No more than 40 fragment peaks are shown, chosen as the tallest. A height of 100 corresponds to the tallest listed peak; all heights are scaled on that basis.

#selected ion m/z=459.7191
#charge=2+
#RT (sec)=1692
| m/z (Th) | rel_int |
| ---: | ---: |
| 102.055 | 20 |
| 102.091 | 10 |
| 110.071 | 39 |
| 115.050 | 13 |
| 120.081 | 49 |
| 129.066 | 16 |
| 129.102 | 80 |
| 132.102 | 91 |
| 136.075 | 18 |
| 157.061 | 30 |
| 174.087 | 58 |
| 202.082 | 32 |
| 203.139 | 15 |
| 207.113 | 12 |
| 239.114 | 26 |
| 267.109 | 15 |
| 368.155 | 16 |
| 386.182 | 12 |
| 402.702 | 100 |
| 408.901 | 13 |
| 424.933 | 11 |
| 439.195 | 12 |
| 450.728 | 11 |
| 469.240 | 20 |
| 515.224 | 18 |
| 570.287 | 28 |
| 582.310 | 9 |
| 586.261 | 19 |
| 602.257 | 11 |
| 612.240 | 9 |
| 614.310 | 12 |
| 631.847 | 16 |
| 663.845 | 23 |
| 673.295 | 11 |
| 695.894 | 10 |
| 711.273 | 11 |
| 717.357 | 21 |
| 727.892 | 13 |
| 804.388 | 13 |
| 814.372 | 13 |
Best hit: NSFTHEAL, very strong, 99%
Mods: none | Monoisotopic mass: 917.4243 Da | Backbone bonds with an ion: 6 of 7 | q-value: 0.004 | Protein match: Signal recognition particle receptor subunit alpha (SRPRA, P08240) | Protein positions: 45-52 | Species: Homo sapiens | Residues the ladder does not order: H5-E6
Assigned peaks:
402.70  y7^2
132.10  y1
174.09  a2
120.08  F immonium
110.07  H immonium
202.08  b2
570.29  y5
239.11  internal-TH
717.36  y6
102.06  E immonium
469.24  y4
515.22  internal-FTHE
368.16  internal-THE
203.14  y2
267.11  internal-HE
804.39  y7
439.20  internal-THEA
386.18  internal-FTH

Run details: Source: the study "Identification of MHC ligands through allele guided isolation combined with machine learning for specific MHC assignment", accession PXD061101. Biological source: Homo sapiens. Conditions of this sample: strain: LP-1; material: cell line MHC class I immunopeptides; extract: sequential acetonitrile elution (mix). The workflow contained no protease digestion step. Fragment spectra were generated by HCD and measured on Q Exactive.